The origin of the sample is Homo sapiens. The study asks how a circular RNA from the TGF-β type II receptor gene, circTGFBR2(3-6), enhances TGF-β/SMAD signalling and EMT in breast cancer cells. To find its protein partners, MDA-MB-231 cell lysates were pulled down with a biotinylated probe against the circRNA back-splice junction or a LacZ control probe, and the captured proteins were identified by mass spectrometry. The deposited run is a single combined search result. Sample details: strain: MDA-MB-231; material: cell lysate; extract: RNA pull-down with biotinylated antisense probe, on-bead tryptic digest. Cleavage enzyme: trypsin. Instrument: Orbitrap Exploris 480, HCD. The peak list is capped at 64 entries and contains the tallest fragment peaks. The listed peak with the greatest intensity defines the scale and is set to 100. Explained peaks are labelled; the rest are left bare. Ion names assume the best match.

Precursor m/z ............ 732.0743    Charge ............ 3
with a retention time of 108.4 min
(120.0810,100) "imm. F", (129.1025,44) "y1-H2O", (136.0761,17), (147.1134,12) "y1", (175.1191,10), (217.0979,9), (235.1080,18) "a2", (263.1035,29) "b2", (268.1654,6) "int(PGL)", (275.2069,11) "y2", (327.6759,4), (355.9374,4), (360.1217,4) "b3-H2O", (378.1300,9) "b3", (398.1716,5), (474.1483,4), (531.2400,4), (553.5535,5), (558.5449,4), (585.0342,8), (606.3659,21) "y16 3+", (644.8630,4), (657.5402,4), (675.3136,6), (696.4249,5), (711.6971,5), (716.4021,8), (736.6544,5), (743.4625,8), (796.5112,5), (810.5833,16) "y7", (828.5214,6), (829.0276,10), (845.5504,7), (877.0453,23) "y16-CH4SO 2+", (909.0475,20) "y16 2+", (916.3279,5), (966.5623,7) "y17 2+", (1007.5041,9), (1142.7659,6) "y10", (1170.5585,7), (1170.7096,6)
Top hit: FDDPGLM(+15.99)LM(+15.99)GFKPLVLLKK
Certainty: 0.90
Alternative assignments: nothing close
Modifications: oxidation on M7 and oxidation on M9
Chemical formula: C103H168N22O26S2
Precursor error: +3.1 ppm
Cleavages seen: 6 of 18
From protein: X-ray repair cross-complementing protein 6 (XRCC6, P12956)
Residues: 340-358
Taxon: Homo sapiens
Measured neutral mass: 2193.201 Da
Stretches of unproven order: F1-D2, P4-M9, G10-K12, P13-L17